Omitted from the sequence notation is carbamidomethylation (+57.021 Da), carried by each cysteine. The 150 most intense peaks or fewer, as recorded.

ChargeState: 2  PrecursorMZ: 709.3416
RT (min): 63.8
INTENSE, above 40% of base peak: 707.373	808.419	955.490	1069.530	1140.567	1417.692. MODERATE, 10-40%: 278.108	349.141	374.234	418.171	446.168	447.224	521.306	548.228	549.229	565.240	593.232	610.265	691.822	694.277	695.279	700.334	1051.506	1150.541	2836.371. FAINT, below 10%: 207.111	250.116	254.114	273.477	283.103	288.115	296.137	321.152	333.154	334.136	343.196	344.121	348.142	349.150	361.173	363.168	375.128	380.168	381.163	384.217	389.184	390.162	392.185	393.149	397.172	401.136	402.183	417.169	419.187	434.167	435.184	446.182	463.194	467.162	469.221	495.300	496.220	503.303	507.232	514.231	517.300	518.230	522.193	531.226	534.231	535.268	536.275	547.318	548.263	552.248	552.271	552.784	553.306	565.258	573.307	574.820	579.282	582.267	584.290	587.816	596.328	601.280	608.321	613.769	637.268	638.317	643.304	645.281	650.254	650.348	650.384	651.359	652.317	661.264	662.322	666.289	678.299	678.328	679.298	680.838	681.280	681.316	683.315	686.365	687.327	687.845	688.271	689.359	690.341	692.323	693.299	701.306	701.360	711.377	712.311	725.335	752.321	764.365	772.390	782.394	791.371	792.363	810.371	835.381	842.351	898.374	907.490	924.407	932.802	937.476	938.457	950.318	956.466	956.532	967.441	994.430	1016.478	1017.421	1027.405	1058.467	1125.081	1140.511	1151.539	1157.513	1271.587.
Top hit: GGYANFTGEFLNK
Probability correct: 99%
Modified residues: none
Bond coverage: 12 of 12
Species: Flavobacterium johnsoniae
Observed mass: 1416.669 Da
Stretches of unproven order: none
Fragment annotation:
mz,ion
250.116,a3
278.108,b3
321.152,a4
333.154,internal-ANF
349.150,b4
363.168,internal-NFT
374.234,y3
435.184,internal-FTGE
446.168,b5-NH3
447.224,internal-GEFL
463.194,b5
496.220,internal-YANF
521.306,y4
535.268,y9(2+)
582.267,a6
593.232,b6-NH3
610.265,b6
643.304,y11-H2O(2+)
650.348,y5
652.317,y11(2+)
680.838,y12(2+)
689.359,y6-H2O
690.341,y6-NH3
693.299,b7-H2O
694.277,b7-NH3
695.279,b7-NH3 isotope
700.334,p-H2O(2+)
707.373,y6
808.419,y7
937.476,y8-H2O
938.457,y8-NH3
955.490,y8
1027.405,b10-NH3
1051.506,y9-H2O
1069.530,y9
1140.511,b11-NH3
1140.567,y10
1157.513,b11
1271.587,b12

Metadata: The origin of the sample is Flavobacterium johnsoniae. The peptides come from proteins digested with trypsin. The measurements were made on timsTOF Pro.